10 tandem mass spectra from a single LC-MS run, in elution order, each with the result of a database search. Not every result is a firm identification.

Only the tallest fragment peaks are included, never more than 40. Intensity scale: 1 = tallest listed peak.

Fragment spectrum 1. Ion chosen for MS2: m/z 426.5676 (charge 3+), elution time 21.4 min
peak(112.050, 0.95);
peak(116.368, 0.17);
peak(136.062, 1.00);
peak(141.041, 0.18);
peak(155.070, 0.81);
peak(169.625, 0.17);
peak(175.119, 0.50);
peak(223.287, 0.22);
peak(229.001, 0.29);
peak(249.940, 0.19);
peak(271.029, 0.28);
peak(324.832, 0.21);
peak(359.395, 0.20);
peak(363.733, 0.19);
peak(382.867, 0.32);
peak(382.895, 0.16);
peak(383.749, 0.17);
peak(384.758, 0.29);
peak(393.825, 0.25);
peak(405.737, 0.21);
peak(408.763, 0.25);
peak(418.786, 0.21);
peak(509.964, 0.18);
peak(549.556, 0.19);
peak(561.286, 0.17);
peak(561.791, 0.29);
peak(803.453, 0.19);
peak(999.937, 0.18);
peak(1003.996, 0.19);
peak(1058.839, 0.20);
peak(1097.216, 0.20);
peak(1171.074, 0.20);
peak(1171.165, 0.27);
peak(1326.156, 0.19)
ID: no confident match

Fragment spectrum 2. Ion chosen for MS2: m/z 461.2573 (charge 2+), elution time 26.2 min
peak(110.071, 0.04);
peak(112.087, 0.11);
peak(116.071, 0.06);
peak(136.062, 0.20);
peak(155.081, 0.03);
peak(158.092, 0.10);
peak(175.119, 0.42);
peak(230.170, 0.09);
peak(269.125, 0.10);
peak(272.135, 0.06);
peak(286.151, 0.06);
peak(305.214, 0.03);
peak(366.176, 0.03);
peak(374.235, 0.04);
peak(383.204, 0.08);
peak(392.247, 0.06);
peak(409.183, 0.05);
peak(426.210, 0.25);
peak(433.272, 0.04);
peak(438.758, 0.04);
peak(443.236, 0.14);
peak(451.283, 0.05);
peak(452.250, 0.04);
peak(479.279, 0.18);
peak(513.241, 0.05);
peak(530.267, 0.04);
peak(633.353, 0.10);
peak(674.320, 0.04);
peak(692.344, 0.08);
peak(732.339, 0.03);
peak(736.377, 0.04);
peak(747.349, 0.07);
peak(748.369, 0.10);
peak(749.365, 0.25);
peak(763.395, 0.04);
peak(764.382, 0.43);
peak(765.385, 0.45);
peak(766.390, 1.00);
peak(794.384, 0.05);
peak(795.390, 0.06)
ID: unassigned

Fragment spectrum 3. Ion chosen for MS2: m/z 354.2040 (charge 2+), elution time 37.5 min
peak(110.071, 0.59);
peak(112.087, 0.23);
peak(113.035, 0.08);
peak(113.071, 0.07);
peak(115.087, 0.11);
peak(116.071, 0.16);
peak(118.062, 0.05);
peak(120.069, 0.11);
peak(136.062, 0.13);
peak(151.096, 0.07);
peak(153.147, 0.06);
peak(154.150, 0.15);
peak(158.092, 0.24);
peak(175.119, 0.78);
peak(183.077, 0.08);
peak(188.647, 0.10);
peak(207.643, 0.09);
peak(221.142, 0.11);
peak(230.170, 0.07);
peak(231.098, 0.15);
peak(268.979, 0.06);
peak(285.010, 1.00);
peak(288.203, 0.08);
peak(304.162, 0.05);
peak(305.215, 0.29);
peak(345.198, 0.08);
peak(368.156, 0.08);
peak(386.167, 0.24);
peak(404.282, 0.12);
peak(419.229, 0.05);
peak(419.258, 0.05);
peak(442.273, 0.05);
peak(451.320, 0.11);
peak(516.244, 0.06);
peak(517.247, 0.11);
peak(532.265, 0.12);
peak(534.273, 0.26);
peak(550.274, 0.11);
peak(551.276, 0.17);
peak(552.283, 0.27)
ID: unknown

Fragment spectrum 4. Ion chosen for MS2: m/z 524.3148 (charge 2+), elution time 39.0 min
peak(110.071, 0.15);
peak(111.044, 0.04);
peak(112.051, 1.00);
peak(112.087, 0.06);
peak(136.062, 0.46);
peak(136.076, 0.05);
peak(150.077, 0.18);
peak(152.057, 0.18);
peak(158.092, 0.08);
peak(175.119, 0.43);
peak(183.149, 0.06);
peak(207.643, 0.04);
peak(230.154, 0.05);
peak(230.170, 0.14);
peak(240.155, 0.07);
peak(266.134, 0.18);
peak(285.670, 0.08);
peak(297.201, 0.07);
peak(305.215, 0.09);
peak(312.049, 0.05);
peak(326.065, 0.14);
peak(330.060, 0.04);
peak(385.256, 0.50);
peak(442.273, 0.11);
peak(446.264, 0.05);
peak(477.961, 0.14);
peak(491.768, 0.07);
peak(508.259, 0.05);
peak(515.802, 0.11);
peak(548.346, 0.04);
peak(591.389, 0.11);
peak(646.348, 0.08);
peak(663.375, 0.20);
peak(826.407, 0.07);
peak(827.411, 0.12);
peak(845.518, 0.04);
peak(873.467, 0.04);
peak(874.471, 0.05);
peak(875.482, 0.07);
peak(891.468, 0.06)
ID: unidentified

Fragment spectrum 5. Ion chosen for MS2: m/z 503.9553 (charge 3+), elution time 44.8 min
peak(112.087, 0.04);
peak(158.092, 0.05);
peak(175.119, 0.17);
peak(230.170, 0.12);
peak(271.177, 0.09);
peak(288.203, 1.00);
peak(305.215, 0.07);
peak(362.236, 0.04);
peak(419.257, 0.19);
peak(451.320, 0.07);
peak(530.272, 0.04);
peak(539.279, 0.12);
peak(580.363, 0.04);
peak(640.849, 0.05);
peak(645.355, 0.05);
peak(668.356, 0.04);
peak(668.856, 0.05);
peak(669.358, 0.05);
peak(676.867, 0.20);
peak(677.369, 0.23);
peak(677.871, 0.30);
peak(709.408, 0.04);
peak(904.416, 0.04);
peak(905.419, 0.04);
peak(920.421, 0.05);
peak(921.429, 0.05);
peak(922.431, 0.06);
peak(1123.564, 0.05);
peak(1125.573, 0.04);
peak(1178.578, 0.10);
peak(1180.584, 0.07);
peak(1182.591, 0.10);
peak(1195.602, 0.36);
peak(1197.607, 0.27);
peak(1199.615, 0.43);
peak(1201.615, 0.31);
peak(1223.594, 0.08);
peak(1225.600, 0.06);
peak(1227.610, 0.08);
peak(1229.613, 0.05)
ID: [TMTpro]-GGPEREEK[TMTpro]
How sure: probable, 90%
Elemental formula: C52[13C]14H110N14[15N]4O21
Marked peaks: R-NH3 immonium = 112.087, cleaved tag = 305.215, b1 = 362.236, b2 = 419.257, y1 = 451.320, b7 2+ = 530.272, y2 = 580.363, b4 = 645.355, y3 = 709.408

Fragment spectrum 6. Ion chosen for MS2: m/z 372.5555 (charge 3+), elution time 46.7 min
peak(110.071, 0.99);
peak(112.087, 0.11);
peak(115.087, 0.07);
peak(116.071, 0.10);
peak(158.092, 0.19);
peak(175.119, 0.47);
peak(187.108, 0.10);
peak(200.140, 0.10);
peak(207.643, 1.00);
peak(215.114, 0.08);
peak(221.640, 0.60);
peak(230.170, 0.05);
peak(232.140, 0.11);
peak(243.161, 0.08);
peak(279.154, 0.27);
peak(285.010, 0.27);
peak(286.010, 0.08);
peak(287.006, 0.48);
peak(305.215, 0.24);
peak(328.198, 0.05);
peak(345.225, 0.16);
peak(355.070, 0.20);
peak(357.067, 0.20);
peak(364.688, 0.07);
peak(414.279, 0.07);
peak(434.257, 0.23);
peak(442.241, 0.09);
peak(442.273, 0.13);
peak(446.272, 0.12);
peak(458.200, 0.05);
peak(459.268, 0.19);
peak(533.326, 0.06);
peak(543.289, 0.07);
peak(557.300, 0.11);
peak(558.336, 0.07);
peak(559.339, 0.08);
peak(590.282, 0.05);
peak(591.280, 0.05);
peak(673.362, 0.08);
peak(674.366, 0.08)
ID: [TMTpro]-EVHTGIR
How sure: probable, 85%
Could also be: something else, unlikely, 15%
Elemental formula: C42[13C]7H83N13[15N]2O14
Marked peaks: H immonium = 110.071, R-NH3 immonium = 112.087, y1-NH3 = 158.092, y1 = 175.119, cleaved tag = 305.215, y3-NH3 = 328.198, y3 = 345.225, b1 = 434.257, y4 = 446.272, b2 = 533.326

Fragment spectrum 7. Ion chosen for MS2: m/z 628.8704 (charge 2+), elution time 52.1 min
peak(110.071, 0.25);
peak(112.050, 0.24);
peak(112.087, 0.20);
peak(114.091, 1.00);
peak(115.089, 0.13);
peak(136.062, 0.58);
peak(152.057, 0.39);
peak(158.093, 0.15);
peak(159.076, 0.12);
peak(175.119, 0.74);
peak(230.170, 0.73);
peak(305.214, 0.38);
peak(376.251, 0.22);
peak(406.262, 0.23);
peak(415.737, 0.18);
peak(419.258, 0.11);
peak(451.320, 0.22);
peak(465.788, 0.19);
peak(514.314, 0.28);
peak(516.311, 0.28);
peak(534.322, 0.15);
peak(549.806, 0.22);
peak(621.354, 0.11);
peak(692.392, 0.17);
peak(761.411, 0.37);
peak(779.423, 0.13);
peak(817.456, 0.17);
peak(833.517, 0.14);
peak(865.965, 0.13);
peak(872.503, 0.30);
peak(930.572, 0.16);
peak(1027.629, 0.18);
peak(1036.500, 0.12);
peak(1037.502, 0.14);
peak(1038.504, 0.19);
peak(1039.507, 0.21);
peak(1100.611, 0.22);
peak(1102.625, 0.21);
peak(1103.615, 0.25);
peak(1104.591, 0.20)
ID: no confident match

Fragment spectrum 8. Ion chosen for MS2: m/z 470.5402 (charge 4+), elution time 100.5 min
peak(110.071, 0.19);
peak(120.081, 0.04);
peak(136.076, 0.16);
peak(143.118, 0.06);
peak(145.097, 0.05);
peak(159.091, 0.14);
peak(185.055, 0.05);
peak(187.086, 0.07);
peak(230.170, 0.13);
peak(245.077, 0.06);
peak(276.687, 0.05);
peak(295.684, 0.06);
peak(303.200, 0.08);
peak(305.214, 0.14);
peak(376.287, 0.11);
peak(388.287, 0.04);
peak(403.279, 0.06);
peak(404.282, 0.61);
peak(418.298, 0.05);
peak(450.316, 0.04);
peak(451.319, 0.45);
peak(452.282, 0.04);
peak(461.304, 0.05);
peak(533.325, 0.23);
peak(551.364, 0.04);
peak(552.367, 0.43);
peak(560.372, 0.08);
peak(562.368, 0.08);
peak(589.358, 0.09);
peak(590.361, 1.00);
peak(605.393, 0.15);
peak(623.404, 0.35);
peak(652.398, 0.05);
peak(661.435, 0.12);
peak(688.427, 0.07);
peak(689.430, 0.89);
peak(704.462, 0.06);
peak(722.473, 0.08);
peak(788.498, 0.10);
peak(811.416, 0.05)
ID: unidentified

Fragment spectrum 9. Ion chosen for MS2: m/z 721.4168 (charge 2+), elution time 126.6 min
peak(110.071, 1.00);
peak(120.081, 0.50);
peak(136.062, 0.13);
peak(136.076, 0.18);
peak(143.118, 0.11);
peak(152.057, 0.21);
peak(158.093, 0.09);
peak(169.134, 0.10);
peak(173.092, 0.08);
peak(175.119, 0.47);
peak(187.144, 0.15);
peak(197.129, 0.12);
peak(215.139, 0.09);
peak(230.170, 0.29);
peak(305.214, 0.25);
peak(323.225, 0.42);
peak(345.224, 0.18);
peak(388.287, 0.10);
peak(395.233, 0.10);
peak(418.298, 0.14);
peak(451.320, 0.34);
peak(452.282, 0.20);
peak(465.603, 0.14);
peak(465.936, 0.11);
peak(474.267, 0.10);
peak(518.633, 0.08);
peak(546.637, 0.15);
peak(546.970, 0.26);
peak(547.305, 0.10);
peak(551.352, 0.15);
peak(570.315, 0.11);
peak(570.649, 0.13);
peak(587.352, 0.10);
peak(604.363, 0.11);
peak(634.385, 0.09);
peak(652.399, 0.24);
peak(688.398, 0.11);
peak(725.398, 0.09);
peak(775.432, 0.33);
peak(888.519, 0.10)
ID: unidentified

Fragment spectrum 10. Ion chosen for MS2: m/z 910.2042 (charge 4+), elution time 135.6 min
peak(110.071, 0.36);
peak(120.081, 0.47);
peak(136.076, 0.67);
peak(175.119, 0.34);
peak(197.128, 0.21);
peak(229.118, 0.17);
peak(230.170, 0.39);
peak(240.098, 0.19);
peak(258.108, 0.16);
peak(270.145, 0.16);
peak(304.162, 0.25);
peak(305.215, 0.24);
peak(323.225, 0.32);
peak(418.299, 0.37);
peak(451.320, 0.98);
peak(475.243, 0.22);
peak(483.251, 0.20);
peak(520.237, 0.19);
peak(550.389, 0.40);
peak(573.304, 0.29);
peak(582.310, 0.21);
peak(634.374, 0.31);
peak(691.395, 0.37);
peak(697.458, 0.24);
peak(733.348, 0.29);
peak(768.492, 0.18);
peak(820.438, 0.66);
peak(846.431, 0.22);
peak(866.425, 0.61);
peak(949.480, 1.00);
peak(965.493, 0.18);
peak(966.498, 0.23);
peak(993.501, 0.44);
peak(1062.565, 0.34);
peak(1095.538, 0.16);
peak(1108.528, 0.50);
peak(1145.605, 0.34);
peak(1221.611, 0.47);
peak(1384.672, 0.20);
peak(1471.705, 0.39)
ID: [TMTpro]-MTEAEVEQLLAGQEDANGC[Carbamidomethyl]INYEAFVK[TMTpro]
How sure: probable, 90%
Elemental formula: C145[13C]14H251N35[15N]4O53S2
Marked peaks: F immonium = 120.081, Y immonium = 136.076, cleaved tag = 305.215, y1 = 451.320, internal INYE = 520.237, y2 = 550.389, y3 = 697.458, y4 = 768.492, b5 = 866.425, b6 = 965.493

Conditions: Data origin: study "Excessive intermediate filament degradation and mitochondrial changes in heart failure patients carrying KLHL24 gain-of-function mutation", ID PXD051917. This sample is of Homo sapiens origin. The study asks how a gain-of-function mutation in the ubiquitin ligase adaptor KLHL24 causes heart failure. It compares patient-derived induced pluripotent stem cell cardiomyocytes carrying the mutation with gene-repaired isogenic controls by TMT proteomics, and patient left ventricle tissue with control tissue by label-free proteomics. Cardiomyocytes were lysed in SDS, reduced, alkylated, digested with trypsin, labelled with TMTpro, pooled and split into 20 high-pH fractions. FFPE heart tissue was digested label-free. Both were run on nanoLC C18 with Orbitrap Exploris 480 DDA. Digest: trypsin. The mass spectrometer used was Orbitrap Exploris 480, with HCD as the fragmentation method.